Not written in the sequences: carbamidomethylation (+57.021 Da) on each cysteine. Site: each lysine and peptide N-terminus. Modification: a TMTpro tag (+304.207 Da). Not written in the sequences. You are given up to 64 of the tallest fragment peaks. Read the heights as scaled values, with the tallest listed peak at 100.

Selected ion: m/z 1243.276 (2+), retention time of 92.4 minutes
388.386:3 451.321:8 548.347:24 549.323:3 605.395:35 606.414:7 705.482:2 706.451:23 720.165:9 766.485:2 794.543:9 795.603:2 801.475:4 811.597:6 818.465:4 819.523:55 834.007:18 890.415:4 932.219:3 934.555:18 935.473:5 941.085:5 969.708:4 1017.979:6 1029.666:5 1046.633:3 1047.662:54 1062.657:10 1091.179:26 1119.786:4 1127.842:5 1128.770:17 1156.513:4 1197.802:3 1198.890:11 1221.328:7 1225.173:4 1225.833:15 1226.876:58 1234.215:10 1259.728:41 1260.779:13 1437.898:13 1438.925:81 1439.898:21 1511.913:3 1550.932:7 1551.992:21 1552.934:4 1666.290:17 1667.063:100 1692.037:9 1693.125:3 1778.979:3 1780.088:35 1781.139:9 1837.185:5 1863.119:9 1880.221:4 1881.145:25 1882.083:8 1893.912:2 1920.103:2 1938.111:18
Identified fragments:
* 1667.063 = b7
* 1438.925 = b5
* 1226.876 = b3
* 819.523 = y5
* 1047.662 = y7
* 1259.728 = y9
* 1780.088 = b8
* 605.395 = y3
* 1881.145 = b9
* 706.451 = y4
* 1551.992 = b6
* 1938.111 = b10
* 834.007 = b7²⁺
* 934.555 = y6
* 1198.890 = a3
* 1062.657 = y11²⁺
* 794.543 = b2
* 1692.037 = y10
* 1863.119 = b9-H2O
* 451.321 = y1
* 941.085 = b9²⁺
* 1029.666 = y7-H2O
* 1920.103 = b10-H2O
Interpretation: GKKPDIDITGPK - confident, 99%
Elemental formula: C88[13C]28H197N19[15N]8O30
Explained intensity: 69%
Backbone bonds with an ion: 10 of 11
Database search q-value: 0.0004
Source protein: Neuroblast differentiation-associated protein AHNAK (AHNAK, Q09666)
Position in protein: 3373-3384
Taxon: Homo sapiens
Neutral mass: 2484.537 Da
Stretches of unproven order: P4-D5

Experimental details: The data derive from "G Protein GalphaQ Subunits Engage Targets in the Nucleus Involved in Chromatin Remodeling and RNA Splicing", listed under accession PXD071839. Taxon: Homo sapiens. The sample: strain: HEK293A; material: cells; extract: streptavidin pulldown of biotinylated proteins; multiplexed conditions: Galphaq(Q209L)-TurboID, Galphaq(wild type)-TurboID, TurboID-CaaX control. Digestion of the proteins employed trypsin. Mass spectrometer: Orbitrap Fusion. Fragmentation method: CID.